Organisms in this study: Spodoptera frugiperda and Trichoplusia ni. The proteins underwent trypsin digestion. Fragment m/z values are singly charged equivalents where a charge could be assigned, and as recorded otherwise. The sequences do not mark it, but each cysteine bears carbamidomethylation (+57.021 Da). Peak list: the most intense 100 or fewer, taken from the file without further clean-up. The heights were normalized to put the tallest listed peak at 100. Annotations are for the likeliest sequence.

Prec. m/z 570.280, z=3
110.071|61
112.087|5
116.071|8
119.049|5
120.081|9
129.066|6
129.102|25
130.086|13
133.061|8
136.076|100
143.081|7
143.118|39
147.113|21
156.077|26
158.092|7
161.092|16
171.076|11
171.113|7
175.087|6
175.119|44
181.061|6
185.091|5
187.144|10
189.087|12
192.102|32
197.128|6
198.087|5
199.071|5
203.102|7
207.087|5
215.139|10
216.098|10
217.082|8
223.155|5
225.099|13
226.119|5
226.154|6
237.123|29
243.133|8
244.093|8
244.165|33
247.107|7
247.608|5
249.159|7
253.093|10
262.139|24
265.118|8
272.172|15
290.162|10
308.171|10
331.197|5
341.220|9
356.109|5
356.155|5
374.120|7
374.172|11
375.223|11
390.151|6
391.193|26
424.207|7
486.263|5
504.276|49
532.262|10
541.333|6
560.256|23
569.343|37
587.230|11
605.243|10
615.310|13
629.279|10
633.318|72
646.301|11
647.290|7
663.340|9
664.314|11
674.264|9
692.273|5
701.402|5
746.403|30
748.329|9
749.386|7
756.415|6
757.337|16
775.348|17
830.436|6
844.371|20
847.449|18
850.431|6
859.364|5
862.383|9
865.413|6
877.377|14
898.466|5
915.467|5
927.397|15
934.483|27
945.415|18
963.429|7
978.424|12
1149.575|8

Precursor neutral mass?
Computed: 1707.818 Da. Method: (m/z − 1.00728) × 3.

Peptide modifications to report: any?
Yes. To be listed: deamidation on N4.

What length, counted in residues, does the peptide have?
Length: 15 residues.

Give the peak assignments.
175.119 = y1 +R, 391.193 = y3 +SE, 504.276 = y4 +I, 633.318 = y5 +E, 746.403 = y6 +I, 847.449 = y7 +T, 934.483 = y8 +S, 1149.575 = y10 +SQ, 171.113 = b2 +GL, 308.171 = b3 +H, 560.256 = b5 +N[Deamidated]H, 647.290 = b6 +S, 775.348 = b7 +Q, 862.383 = b8 +S, 963.429 = b9 +T, 158.092 = y1-NH3, 486.263 = y4-H2O, 615.310 = y5-H2O, 290.162 = b3-H2O, 629.279 = b6-H2O, 757.337 = b7-H2O, 844.371 = b8-H2O, 945.415 = b9-H2O, 143.118 = a2, 532.262 = a5, 161.092 = internal-ST-CO, 171.076 = internal-ST-H2O, 187.144 = internal-TI-CO, 189.087 = internal-ST, 197.128 = internal-TI-H2O, 198.087 = internal-SQ-H2O, 199.071 = internal-SE-H2O, 207.087 = internal-HS-H2O, 215.139 = internal-TI, 216.098 = internal-SQ, 217.082 = internal-SE, 225.099 = internal-HS, 243.133 = internal-IE, 253.093 = internal-HN[Deamidated], 390.151 = internal-HN[Deamidated]H, 110.071 = immonium H, 112.087 = immonium R-NH3

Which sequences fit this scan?
GLHN[Deamidated]HSQSTIEISER (prob. 95%)

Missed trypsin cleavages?
Missed sites: 0.

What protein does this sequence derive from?
DNA replication licensing factor MCM2 (LOC118277869, A0A2H1WC07, Spodoptera frugiperda), residues 819 to 833.